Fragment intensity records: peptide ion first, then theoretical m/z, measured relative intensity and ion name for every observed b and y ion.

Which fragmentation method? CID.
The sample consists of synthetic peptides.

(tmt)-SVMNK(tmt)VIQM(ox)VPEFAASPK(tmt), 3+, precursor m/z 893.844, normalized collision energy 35
(317.202 : 1) (b1),
(376.276 : 12) (y1),
(416.271 : 4) (b2),
(473.328 : 34) (y2),
(489.777 : 3) (y7(2+)),
(509.810 : 17) (b5(2+)),
(538.303 : 4) (y8(2+)),
(547.311 : 3) (b3),
(559.344 : 17) (b6(2+)),
(560.361 : 14) (y3),
(587.837 : 1) (y9(2+)),
(615.886 : 23) (b7(2+)),
(631.398 : 14) (y4),
(661.354 : 2) (b4),
(679.915 : 29) (b8(2+)),
(702.435 : 12) (y5),
(725.384 : 1) (y11(2+)),
(753.433 : 64) (b9(2+)),
(781.926 : 2) (y12(2+)),
(802.967 : 100) (b10(2+)),
(831.460 : 3) (y13(2+)),
(849.503 : 16) (y6),
(851.493 : 7) (b11(2+)),
(916.015 : 12) (b12(2+)),
(978.546 : 4) (y7),
(989.549 : 11) (b13(2+)),
(1018.612 : 3) (b5),
(1025.068 : 9) (b14(2+)),
(1060.586 : 16) (b15(2+)),
(1067.111 : 1) (y15(2+)),
(1075.599 : 89) (y8),
(1104.102 : 16) (b16(2+)),
(1117.680 : 6) (b6),
(1132.631 : 4) (y16(2+)),
(1152.628 : 2) (b17(2+)),
(1174.667 : 6) (y9),
(1182.165 : 1) (y17(2+)),
(1230.764 : 12) (b7),
(1321.702 : 1) (y10),
(1358.823 : 3) (b8),
(1449.761 : 2) (y11),
(1505.858 : 1) (b9),
(1604.927 : 3) (b10)

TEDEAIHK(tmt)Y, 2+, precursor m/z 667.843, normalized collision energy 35
(231.098 : 4) (b2),
(346.124 : 7) (b3),
(395.245 : 7) (y4(2+)),
(398.677 : 4) (b7(2+)),
(430.763 : 10) (y5(2+)),
(475.167 : 7) (b4),
(495.285 : 42) (y6(2+)),
(539.339 : 81) (y2),
(546.204 : 19) (b5),
(552.798 : 41) (y7(2+)),
(577.306 : 100) (b8(2+)),
(617.319 : 7) (y8(2+)),
(676.398 : 85) (y3),
(789.482 : 30) (y4),
(796.347 : 18) (b7),
(860.519 : 12) (y5),
(989.562 : 3) (y6),
(1104.589 : 4) (y7)

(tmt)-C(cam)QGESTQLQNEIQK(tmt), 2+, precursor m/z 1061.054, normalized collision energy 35
(376.276 : 54) (y1),
(390.201 : 21) (b1),
(504.334 : 68) (y2),
(518.259 : 29) (b2),
(575.281 : 24) (b3),
(615.356 : 1) (y8(2+)),
(617.418 : 70) (y3),
(704.323 : 95) (b4),
(746.461 : 41) (y4),
(773.917 : 4) (y11(2+)),
(791.356 : 41) (b5),
(802.428 : 2) (y12(2+)),
(860.504 : 75) (y5),
(866.457 : 3) (y13(2+)),
(892.403 : 36) (b6),
(988.562 : 58) (y6),
(1020.462 : 100) (b7),
(1101.646 : 73) (y7),
(1133.546 : 66) (b8),
(1229.705 : 27) (y8),
(1261.604 : 53) (b9),
(1330.753 : 29) (y9),
(1375.647 : 28) (b10),
(1417.785 : 57) (y10),
(1504.690 : 56) (b11),
(1546.827 : 10) (y11),
(1603.849 : 27) (y12),
(1617.774 : 37) (b12),
(1731.907 : 12) (y13),
(1745.833 : 37) (b13)

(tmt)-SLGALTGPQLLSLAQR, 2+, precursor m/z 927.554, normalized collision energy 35
(303.178 : 1) (y2),
(317.202 : 19) (b1),
(374.215 : 5) (y3),
(430.286 : 20) (b2),
(487.308 : 48) (b3),
(513.309 : 1) (y9(2+)),
(558.345 : 82) (b4),
(574.331 : 20) (y5),
(592.343 : 2) (y11(2+)),
(671.429 : 70) (b5),
(684.404 : 1) (y13(2+)),
(687.415 : 16) (y6),
(772.477 : 55) (b6),
(800.499 : 11) (y7),
(829.498 : 32) (b7),
(1025.610 : 50) (y9),
(1054.609 : 18) (b9),
(1082.632 : 100) (y10),
(1167.693 : 19) (b10),
(1183.679 : 98) (y11),
(1280.778 : 22) (b11),
(1296.763 : 42) (y12),
(1367.810 : 25) (b12),
(1424.822 : 45) (y14),
(1480.894 : 5) (b13),
(1537.906 : 18) (y15),
(1551.931 : 5) (b14),
(1679.989 : 9) (b15)

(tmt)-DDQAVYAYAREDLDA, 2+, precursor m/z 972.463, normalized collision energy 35
(345.197 : 5) (b1),
(460.224 : 15) (b2),
(588.283 : 5) (b3),
(659.320 : 8) (b4),
(691.849 : 5) (b10(2+)),
(718.337 : 2) (y6),
(742.854 : 2) (y13(2+)),
(756.370 : 6) (b11(2+)),
(758.388 : 12) (b5),
(789.374 : 2) (y7),
(800.368 : 1) (y14(2+)),
(813.883 : 56) (b12(2+)),
(870.426 : 10) (b13(2+)),
(921.452 : 8) (b6),
(927.939 : 100) (b14(2+)),
(952.437 : 4) (y8),
(992.489 : 6) (b7),
(1023.474 : 4) (y9),
(1155.552 : 4) (b8),
(1186.537 : 9) (y10),
(1226.589 : 2) (b9),
(1285.606 : 4) (y11),
(1356.643 : 4) (y12),
(1484.702 : 9) (y13),
(1599.729 : 4) (y14)

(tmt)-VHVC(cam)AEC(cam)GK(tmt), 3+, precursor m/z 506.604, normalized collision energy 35
(188.642 : 1) (y1(2+)),
(233.652 : 2) (b2(2+)),
(283.187 : 8) (b3(2+)),
(297.168 : 11) (y3(2+)),
(329.239 : 10) (b1),
(363.202 : 53) (b4(2+)),
(376.276 : 13) (y1),
(397.207 : 2) (y5(2+)),
(398.720 : 32) (b5(2+)),
(433.297 : 67) (y2),
(463.242 : 100) (b6(2+)),
(466.298 : 52) (b2),
(477.223 : 19) (y6(2+)),
(526.757 : 27) (y7(2+)),
(543.257 : 37) (b7(2+)),
(565.366 : 38) (b3),
(571.768 : 5) (b8(2+)),
(593.328 : 84) (y3),
(595.286 : 12) (y8(2+)),
(722.370 : 34) (y4),
(725.397 : 7) (b4),
(793.408 : 22) (y5),
(796.434 : 7) (b5),
(925.476 : 5) (b6),
(953.438 : 3) (y6)